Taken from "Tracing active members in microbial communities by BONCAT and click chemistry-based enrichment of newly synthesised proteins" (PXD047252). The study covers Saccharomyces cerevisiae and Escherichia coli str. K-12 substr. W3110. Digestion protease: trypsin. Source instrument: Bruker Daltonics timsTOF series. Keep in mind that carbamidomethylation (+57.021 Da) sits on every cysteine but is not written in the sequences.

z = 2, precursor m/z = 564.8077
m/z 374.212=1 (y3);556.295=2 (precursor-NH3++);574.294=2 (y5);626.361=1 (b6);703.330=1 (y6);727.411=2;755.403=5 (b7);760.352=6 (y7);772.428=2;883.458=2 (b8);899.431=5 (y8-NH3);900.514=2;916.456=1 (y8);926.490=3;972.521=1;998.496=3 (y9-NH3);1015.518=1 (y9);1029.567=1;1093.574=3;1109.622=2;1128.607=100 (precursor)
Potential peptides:
#1 IVRGEAEQAR, probability 99%
Mods: none; Formula: C46H81N17O16; Error: -3.4 ppm; Matched intensity: 89%; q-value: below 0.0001; Observed mass: 1127.601 Da